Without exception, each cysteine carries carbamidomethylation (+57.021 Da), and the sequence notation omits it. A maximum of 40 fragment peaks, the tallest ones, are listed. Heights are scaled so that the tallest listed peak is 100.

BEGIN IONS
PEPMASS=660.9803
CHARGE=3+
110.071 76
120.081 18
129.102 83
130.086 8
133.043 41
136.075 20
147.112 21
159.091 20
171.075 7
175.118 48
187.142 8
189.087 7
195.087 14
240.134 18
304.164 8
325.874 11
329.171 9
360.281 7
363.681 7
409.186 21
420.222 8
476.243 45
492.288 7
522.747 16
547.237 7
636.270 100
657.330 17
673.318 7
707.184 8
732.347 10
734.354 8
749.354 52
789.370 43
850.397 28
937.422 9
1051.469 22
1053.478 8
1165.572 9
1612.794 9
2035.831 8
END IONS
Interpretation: KEYVHCLNSTLCATER
Conf.: confident, 99%
PTMs: only the fixed ones | Elemental formula: C82H133N25O28S2 | Calculated mass: 1979.9193 Da | Precursor error: -0.1 ppm | Share of listed intensity explained: 63% | Bond coverage: 10 of 15 | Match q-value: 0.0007 | Source protein: serine--tRNA ligase (DASC09_045240, A0AAV5QRX1) | Residues the ladder does not order: K1-H5, A13-T14
Annotated peaks:
| m/z | ion |
|---|---|
| 110.071 | imm(H) |
| 133.043 | imm(C(cam)) |
| 136.075 | imm(Y) |
| 171.075 | int. ST-H2O |
| 175.118 | y1 |
| 189.087 | int. ST |
| 240.134 | b2-H2O |
| 304.164 | y2 |
| 329.171 | b5²⁺ |
| 409.186 | b6²⁺ |
| 476.243 | y4 |
| 522.747 | b8²⁺ |
| 636.270 | y5 |
| 657.330 | b5 |
| 673.318 | b11²⁺ |
| 749.354 | y6 |
| 850.397 | y7 |
| 937.422 | y8 |
| 1051.469 | y9 |

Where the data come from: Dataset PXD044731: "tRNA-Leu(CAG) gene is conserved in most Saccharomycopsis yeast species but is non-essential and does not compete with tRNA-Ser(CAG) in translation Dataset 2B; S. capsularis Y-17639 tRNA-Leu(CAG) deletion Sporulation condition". The origin of the sample is Saccharomycopsis capsularis. The sample: strain: NRRL Y-17639; genotype: tRNA-Leu(CAG) deletion; material: cells; treatment: sporulation condition; medium: YM agar; time: 24 days at 25 °C. Protein cleavage by trypsin. Instrument used: Q Exactive. Peaks come from MaxQuant's processed lists, in which most multiply charged fragments are given as 1+.